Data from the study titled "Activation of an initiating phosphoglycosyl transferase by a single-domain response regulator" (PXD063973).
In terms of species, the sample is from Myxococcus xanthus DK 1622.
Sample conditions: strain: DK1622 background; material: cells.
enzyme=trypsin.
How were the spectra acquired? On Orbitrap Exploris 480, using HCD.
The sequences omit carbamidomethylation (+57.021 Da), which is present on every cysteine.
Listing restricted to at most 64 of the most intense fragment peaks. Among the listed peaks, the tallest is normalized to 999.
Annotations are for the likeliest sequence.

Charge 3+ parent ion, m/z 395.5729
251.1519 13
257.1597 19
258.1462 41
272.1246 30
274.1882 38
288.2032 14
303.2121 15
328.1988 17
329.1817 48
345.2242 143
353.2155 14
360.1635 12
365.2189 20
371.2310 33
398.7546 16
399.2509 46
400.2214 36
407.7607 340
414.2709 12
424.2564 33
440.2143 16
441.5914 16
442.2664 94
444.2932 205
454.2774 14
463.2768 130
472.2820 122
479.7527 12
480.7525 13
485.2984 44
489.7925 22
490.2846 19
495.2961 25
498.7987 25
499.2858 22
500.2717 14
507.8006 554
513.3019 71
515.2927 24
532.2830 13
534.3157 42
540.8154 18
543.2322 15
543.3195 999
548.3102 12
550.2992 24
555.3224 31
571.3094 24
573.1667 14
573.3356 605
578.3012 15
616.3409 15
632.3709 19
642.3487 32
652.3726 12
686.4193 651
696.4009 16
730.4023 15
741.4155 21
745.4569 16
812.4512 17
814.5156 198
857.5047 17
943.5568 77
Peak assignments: 274.19 -> y2, 345.22 -> y3, 444.29 -> y4, 573.34 -> y5, 686.42 -> y6, 814.52 -> y7, 407.76 -> y7^2+, 943.56 -> y8, 472.28 -> y8^2+, 507.80 -> y9^2+, 543.32 -> y10^2+, 499.29 -> b5, 741.42 -> b7, 257.16 -> y2-17, 328.20 -> y3-17, 555.32 -> y5-18, 398.75 -> y7-18^2+, 399.25 -> y7-17^2+, 463.28 -> y8-18^2+, 498.80 -> y9-18^2+, 534.32 -> y10-18^2+, 258.15 -> internal-EK, 272.12 -> internal-AAE, 329.18 -> internal-AEK, 353.22 -> internal-EKI-18, 371.23 -> internal-EKI, 400.22 -> internal-AAEK, 442.27 -> internal-AEKI, 500.27 -> internal-EKIE
Interpretation: VAAEKIEVAVR
Posterior probability: 99%
PTMs: none
Monoisotopic mass: 1183.6925 Da
Mass error: +3.7 ppm
Bond coverage: 9 of 10
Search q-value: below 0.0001
Protein: Uncharacterized protein (MXAN_6673, Q1CXT3)
Species: Myxococcus xanthus
Order not shown by the fragments: V10-R11